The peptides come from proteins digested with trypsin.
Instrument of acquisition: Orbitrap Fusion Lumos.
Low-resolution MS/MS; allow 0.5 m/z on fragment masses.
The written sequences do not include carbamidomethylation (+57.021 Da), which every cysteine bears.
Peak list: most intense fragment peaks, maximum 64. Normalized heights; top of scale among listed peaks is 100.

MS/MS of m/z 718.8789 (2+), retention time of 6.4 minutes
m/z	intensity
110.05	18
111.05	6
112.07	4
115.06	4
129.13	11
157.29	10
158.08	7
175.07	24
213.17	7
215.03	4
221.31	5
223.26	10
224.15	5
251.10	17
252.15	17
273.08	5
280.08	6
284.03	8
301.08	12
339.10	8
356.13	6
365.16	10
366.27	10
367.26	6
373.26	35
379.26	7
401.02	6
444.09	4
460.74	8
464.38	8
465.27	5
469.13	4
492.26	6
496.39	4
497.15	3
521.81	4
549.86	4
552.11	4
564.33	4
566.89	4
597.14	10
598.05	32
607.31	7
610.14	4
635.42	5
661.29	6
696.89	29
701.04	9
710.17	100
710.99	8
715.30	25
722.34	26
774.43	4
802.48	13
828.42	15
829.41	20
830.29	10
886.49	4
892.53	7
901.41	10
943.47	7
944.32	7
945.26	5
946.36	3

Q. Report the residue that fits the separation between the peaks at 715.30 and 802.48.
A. The separation is 87.18, consistent with serine (S) at residue mass 87.03.

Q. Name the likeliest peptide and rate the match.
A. RTDYVSPTASALR, very strong

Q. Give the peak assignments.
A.
710.17: precursor-H2O++
373.26: b3
722.34: b6
715.30: y7
175.07: y1
802.48: y8
129.13: a1
901.41: y9
607.31: a5
356.13: b3-NH3
635.42: b5

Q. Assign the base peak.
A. m/z 710.17 is labelled precursor-H2O++, which refers to the whole peptide after loss of water.